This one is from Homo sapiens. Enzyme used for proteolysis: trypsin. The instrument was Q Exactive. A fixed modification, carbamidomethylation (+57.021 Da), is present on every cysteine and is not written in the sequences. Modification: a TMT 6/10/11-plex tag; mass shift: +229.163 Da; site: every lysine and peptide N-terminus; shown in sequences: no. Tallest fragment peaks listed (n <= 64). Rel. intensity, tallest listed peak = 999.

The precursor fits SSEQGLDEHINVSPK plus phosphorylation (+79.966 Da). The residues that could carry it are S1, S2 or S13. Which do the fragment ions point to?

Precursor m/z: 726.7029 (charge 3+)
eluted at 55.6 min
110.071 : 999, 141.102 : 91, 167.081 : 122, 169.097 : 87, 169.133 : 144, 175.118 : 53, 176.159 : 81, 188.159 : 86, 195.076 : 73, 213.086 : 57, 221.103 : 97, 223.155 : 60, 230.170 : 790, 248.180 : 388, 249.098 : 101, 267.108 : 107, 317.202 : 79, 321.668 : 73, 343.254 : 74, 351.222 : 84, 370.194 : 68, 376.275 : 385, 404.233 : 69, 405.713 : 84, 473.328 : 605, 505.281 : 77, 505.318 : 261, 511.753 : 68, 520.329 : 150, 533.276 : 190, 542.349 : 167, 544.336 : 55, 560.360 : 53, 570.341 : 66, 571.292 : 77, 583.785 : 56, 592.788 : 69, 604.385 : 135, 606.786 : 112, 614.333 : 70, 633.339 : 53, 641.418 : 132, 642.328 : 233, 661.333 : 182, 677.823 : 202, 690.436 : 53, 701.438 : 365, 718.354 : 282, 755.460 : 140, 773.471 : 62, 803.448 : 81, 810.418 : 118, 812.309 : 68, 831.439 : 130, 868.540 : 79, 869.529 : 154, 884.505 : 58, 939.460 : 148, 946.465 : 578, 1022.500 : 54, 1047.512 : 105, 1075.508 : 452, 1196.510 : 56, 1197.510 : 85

Localization to S13 is in line with b(5) at 718.354, b(7) at 946.465 and b(8) at 1075.508; localization to S2 is not. Take b(5) at 718.354, b(7) at 946.465 and b(8) at 1075.508: this evidence fits S13 and not S1. It is on S13, making the peptide SSEQGLDEHINVS[Phospho]PK.

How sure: confident
Peak labels:
* 376.275 = y(1)
* 473.328 = y(2)
* 317.202 = b(1)
* 404.233 = b(2)
* 533.276 = b(3)
* 661.333 = b(4)
* 718.354 = b(5)
* 831.439 = b(6)
* 946.465 = b(7)
* 1075.508 = b(8)
* 606.786 = b(9) 2+
* 542.349 = y(3)-H3PO4
* 641.418 = y(4)-H3PO4
* 755.460 = y(5)-H3PO4
* 868.540 = y(6)-H3PO4
* 505.281 = a(3)
* 633.339 = a(4)
* 803.448 = a(6)
* 1047.512 = a(8)
* 249.098 = internal-EH-H2O
* 267.108 = internal-EH
* 110.071 = H immonium
* 230.170 = cleaved tag